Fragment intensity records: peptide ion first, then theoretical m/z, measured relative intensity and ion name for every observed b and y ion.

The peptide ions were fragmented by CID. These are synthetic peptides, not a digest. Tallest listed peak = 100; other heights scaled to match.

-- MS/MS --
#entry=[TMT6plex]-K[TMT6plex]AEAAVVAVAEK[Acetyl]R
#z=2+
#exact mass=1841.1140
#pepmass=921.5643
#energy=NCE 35
m/e | Height [%] | Ion
:--- | :--- | :---
345.224 | 65 | y2
358.208 | 2 | y6 2+
457.277 | 5 | y8 2+
474.267 | 9 | y3
492.795 | 30 | y9 2+
514.829 | 51 | b6 2+
528.314 | 10 | y10 2+
545.304 | 20 | y4
564.363 | 58 | b7 2+
587.428 | 73 | b1
592.835 | 2 | y11 2+
599.882 | 99 | b8 2+
628.354 | 5 | y12 2+
644.373 | 19 | y5
649.416 | 26 | b9 2+
658.465 | 23 | b2
684.934 | 20 | b10 2+
715.410 | 31 | y6
749.456 | 20 | b11 2+
787.508 | 68 | b3
814.478 | 49 | y7
834.508 | 35 | b12 2+
858.545 | 70 | b4
913.547 | 55 | y8
929.582 | 39 | b5
984.584 | 28 | y9
1028.651 | 57 | b6
1055.621 | 75 | y10
1127.719 | 63 | b7
1184.663 | 41 | y11
1198.756 | 49 | b8
1255.700 | 100 | y12
1297.824 | 54 | b9
1368.861 | 29 | b10
1497.904 | 60 | b11
1668.010 | 32 | b12

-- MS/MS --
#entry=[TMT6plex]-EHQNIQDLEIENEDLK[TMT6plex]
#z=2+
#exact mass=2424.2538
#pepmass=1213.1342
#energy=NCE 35
m/e | Height [%] | Ion
:--- | :--- | :---
359.213 | 5 | b1
376.276 | 14 | y1
489.360 | 72 | y2
496.272 | 11 | b2
604.387 | 17 | y3
624.330 | 19 | b3
668.838 | 3 | b9 2+
733.429 | 11 | y4
738.373 | 34 | b4
789.902 | 1 | b11 2+
846.923 | 2 | b12 2+
847.472 | 30 | y5
851.457 | 29 | b5
911.444 | 2 | b13 2+
968.958 | 3 | b14 2+
976.515 | 21 | y6
979.516 | 24 | b6
1025.500 | 6 | b15 2+
1034.031 | 21 | y15 2+
1089.599 | 32 | y7
1094.543 | 100 | b7
1218.641 | 5 | y8
1331.726 | 75 | y9
1336.669 | 33 | b9
1446.753 | 21 | y10
1449.754 | 16 | b10
1574.811 | 17 | y11
1578.796 | 17 | b11
1687.895 | 8 | y12
1692.839 | 4 | b12
1801.938 | 10 | y13
1821.882 | 7 | b13
1929.997 | 3 | y14
1936.909 | 26 | b14

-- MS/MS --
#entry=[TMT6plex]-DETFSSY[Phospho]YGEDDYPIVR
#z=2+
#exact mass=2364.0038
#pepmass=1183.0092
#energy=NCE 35
m/e | Height [%] | Ion
:--- | :--- | :---
345.197 | 5 | b1
474.240 | 9 | b2
484.324 | 13 | y4
575.287 | 8 | b3
647.388 | 100 | y5
722.356 | 13 | b4
762.414 | 30 | y6
809.388 | 10 | b5
877.441 | 10 | y7
896.420 | 5 | b6
1006.484 | 3 | y8
1063.505 | 10 | y9
1139.450 | 6 | b7
1226.569 | 9 | y10
1302.513 | 9 | b8
1359.534 | 2 | b9
1469.599 | 4 | y11
1488.577 | 9 | b10
1556.630 | 7 | y12
1603.604 | 20 | b11
1643.662 | 12 | y13
1718.631 | 52 | b12
1790.731 | 4 | y14
1881.694 | 11 | b13
1891.779 | 5 | y15

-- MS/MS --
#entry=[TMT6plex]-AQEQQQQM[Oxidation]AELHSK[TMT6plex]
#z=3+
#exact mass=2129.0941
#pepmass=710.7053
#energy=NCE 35
m/e | Height [%] | Ion
:--- | :--- | :---
301.207 | 29 | b1
357.229 | 7 | y4 2+
376.276 | 29 | y1
429.266 | 14 | b2
463.308 | 100 | y2
558.308 | 21 | b3
600.367 | 100 | y3
686.367 | 29 | b4
814.426 | 29 | b5
834.404 | 36 | b12 2+
842.493 | 14 | y5
913.530 | 14 | y6
915.454 | 7 | y13 2+
942.484 | 29 | b6
1070.543 | 14 | b7

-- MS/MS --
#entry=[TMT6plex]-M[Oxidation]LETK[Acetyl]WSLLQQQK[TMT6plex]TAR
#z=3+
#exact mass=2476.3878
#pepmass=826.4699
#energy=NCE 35
m/e | Height [%] | Ion
:--- | :--- | :---
246.156 | 2 | y2
347.204 | 5 | y3
352.734 | 4 | y4 2+
377.206 | 15 | b1
416.764 | 7 | y5 2+
445.746 | 4 | b5 2+
480.793 | 11 | y6 2+
490.290 | 6 | b2
538.786 | 9 | b6 2+
544.822 | 9 | y7 2+
582.302 | 5 | b7 2+
601.364 | 24 | y8 2+
619.332 | 18 | b3
638.844 | 5 | b8 2+
657.906 | 18 | y9 2+
695.386 | 5 | b9 2+
701.422 | 38 | y10 2+
704.462 | 20 | y4
720.380 | 13 | b4
759.415 | 9 | b10 2+
794.462 | 36 | y11 2+
832.520 | 14 | y5
879.515 | 57 | y12 2+
887.474 | 6 | b12 2+
890.485 | 31 | b5
930.039 | 94 | y13 2+
960.579 | 33 | y6
994.560 | 24 | y14 2+
1051.102 | 100 | y15 2+
1066.103 | 6 | b13 2+
1076.565 | 10 | b6
1088.637 | 35 | y7
1116.627 | 17 | b14 2+
1152.145 | 22 | b15 2+
1163.597 | 20 | b7
1201.721 | 20 | y8
1276.681 | 7 | b8
1314.806 | 7 | y9
1389.765 | 4 | b9
1401.838 | 7 | y10
1517.823 | 2 | b10
1587.917 | 4 | y11
1758.022 | 1 | y12

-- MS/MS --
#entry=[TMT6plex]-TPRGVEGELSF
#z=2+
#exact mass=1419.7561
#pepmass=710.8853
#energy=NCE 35
m/e | Height [%] | Ion
:--- | :--- | :---
253.118 | 5 | y2
331.218 | 9 | b1
370.734 | 2 | b5 2+
435.256 | 36 | b6 2+
463.766 | 3 | b7 2+
528.288 | 44 | b8 2+
584.372 | 3 | b3
584.830 | 41 | b9 2+
628.346 | 100 | b10 2+
641.393 | 1 | b4
740.462 | 2 | b5
869.504 | 5 | b6
926.526 | 2 | b7
1055.568 | 11 | b8
1090.553 | 20 | y10
1168.652 | 8 | b9
1255.684 | 1 | b10

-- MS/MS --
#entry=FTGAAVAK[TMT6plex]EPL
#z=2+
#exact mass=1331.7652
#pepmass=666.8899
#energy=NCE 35
m/e | Height [%] | Ion
:--- | :--- | :---
229.155 | 34 | y2
249.123 | 2 | b2
306.145 | 2 | b3
358.197 | 9 | y3
377.182 | 6 | b4
393.750 | 2 | y5 2+
443.284 | 3 | y6 2+
448.219 | 11 | b5
478.803 | 1 | y7 2+
488.295 | 11 | b8 2+
514.321 | 3 | y8 2+
542.832 | 11 | y9 2+
547.287 | 31 | b6
552.816 | 96 | b9 2+
593.356 | 6 | y10 2+
601.343 | 76 | b10 2+
618.325 | 22 | b7
715.455 | 46 | y4
786.492 | 88 | y5
885.561 | 34 | y6
956.598 | 15 | y7
975.582 | 38 | b8
1027.635 | 1 | y8
1084.656 | 2 | y9
1104.625 | 100 | b9

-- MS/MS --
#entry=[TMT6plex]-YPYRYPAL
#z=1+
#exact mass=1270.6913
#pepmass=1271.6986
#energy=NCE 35
m/e | Height [%] | Ion
:--- | :--- | :---
393.234 | 27 | b1
463.255 | 3 | y4
490.286 | 3 | b2
619.356 | 7 | y5
653.350 | 15 | b3
782.420 | 2 | y6
809.451 | 100 | b4
879.472 | 41 | y7
972.514 | 49 | b5
1069.567 | 3 | b6
1140.604 | 28 | b7

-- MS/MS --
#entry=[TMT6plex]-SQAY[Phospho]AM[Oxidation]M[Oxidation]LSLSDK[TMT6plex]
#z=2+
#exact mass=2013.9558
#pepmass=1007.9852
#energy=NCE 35
m/e | Height [%] | Ion
:--- | :--- | :---
317.202 | 5 | b1
376.276 | 100 | y1
445.261 | 17 | b2
446.271 | 3 | y6 2+
491.303 | 15 | y2
516.298 | 12 | b3
519.789 | 1 | y7 2+
578.335 | 27 | y3
593.306 | 2 | y8 2+
628.825 | 1 | y9 2+
691.419 | 17 | y4
750.340 | 3 | y10 2+
759.328 | 16 | b4
778.451 | 39 | y5
830.365 | 15 | b5
891.535 | 19 | y6
977.400 | 73 | b6
1038.570 | 8 | y7
1124.436 | 5 | b7
1185.606 | 6 | y8
1237.520 | 17 | b8
1256.643 | 8 | y9
1324.552 | 3 | b9
1437.636 | 4 | b10
1499.672 | 5 | y10
1524.668 | 8 | b11
1570.710 | 8 | y11
1639.695 | 41 | b12

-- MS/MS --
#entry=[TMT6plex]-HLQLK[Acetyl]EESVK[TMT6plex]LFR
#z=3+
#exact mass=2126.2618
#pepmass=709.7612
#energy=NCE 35
m/e | Height [%] | Ion
:--- | :--- | :---
240.660 | 1 | b2 2+
304.690 | 7 | b3 2+
322.187 | 6 | y2
361.232 | 2 | b4 2+
367.229 | 25 | b1
396.768 | 3 | y4 2+
435.271 | 8 | y3
446.303 | 17 | y5 2+
480.313 | 20 | b2
489.819 | 31 | y6 2+
510.806 | 12 | b6 2+
554.340 | 60 | y7 2+
575.327 | 10 | b7 2+
608.372 | 25 | b3
618.861 | 10 | y8 2+
668.377 | 3 | b9 2+
703.914 | 27 | y9 2+
721.456 | 18 | b4
760.456 | 27 | y10 2+
792.529 | 12 | y4
824.485 | 34 | y11 2+
847.006 | 35 | b10 2+
881.027 | 100 | y12 2+
891.561 | 19 | b5
903.548 | 31 | b11 2+
977.082 | 68 | b12 2+
978.630 | 43 | y6
1020.604 | 19 | b6
1107.672 | 8 | y7
1149.646 | 12 | b7
1236.679 | 10 | b8
1335.747 | 1 | b9
1406.820 | 4 | y9
1519.905 | 2 | y10
1647.963 | 2 | y11

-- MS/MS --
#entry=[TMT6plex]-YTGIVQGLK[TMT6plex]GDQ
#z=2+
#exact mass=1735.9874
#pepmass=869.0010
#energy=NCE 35
m/e | Height [%] | Ion
:--- | :--- | :---
393.234 | 9 | b1
494.281 | 7 | b2
551.303 | 14 | b3
593.853 | 2 | y9 2+
622.364 | 2 | y10 2+
664.387 | 25 | b4
672.888 | 5 | y11 2+
676.383 | 16 | y4
709.942 | 36 | b9 2+
738.453 | 23 | b10 2+
763.455 | 30 | b5
789.467 | 9 | y5
795.966 | 100 | b11 2+
846.488 | 30 | y6
891.514 | 11 | b6
948.535 | 9 | b7
974.547 | 16 | y7
1061.619 | 9 | b8
1073.615 | 23 | y8
1186.699 | 5 | y9
1243.721 | 11 | y10
1344.768 | 11 | y11
1475.899 | 7 | b10